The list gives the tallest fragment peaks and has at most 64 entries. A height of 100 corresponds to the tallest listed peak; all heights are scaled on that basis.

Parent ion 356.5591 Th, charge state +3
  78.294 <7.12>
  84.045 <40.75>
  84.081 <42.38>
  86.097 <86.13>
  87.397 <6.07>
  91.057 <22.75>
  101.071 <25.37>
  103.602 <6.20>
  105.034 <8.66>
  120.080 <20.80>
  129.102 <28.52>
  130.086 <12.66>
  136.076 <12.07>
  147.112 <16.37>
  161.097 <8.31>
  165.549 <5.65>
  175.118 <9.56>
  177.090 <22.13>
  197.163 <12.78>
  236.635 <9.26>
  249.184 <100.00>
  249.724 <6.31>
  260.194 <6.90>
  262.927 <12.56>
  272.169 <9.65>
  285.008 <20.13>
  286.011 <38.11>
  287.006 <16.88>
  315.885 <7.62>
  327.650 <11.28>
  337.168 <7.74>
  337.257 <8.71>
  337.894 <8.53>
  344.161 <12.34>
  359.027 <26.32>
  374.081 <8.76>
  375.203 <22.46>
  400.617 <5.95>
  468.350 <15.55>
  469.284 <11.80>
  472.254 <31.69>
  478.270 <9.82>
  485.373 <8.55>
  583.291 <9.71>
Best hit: KLLLQPPMK, confident
Modified residues: none
Mass error: -1.7 ppm
Matched intensity: 43%
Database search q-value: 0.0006
Protein's organism: Bacillus atrophaeus
Precursor neutral mass: 1066.655 Da
Fragment annotation: 86.10 -> imm L/I, 84.08 -> imm K-NH3, 84.05 -> imm Q-NH3, 472.25 -> y4, 129.10 -> y1-H2O, 101.07 -> imm Q, 375.20 -> y3, 147.11 -> y1, 468.35 -> b4, 130.09 -> y1-NH3, 583.29 -> y5-NH3, 236.64 -> y4++, 337.26 -> b3-H2O

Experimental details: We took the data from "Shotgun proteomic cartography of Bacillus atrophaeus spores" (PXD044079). Source species: Bacillus atrophaeus ATCC 9372. Sample conditions: strain: ATCC 9372; material: spores; extract: SDS-PAGE single band, trypsin digest. Digest: trypsin. Mass spectrometer used: Q Exactive HF.